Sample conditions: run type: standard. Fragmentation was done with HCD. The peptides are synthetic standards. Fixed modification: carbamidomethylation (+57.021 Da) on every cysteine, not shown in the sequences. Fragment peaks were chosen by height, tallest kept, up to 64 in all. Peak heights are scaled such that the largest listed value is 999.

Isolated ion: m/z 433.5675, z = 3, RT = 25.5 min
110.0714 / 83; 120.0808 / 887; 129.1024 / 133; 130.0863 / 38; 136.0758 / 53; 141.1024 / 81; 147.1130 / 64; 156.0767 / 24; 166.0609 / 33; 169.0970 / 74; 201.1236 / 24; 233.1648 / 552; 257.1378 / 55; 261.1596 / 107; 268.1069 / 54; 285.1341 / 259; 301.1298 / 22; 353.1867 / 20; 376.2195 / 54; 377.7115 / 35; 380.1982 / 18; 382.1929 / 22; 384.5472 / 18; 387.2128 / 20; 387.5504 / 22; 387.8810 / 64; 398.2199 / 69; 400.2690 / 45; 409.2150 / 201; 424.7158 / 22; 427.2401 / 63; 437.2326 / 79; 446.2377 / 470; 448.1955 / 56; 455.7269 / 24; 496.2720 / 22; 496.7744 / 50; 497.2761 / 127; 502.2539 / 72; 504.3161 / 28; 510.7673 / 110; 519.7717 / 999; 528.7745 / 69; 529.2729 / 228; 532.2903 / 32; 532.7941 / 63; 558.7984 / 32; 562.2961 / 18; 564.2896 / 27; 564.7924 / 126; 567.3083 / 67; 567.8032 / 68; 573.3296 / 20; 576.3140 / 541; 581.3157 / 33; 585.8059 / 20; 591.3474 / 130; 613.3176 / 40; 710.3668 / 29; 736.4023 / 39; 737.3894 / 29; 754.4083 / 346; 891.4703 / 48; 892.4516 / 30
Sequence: FLFHYSKTQK
Estimated probability: 99%
PTMs: none; Theoretical neutral mass: 1297.6819 Da; Precursor mass error: -1.0 ppm; Neutral mass: 1297.681 Da
Fragment assignments:
- 147.1130: y1
- 376.2195: y3
- 504.3161: y4
- 591.3474: y5
- 754.4083: y6
- 377.7115: y6^2+
- 891.4703: y7
- 446.2377: y7^2+
- 519.7717: y8^2+
- 576.3140: y9^2+
- 384.5472: y9^3+
- 261.1596: b2
- 129.1024: y1-18
- 130.0863: y1-17
- 736.4023: y6-18
- 737.3894: y6-17
- 437.2326: y7-18^2+
- 510.7673: y8-18^2+
- 567.3083: y9-18^2+
- 567.8032: y9-17^2+
- 233.1648: a2
- 257.1378: internal FH-28
- 285.1341: internal FH
- 301.1298: internal HY
- 398.2199: internal LFH
- 448.1955: internal FHY
- 110.0714: immonium H
- 120.0808: immonium F
- 136.0758: immonium Y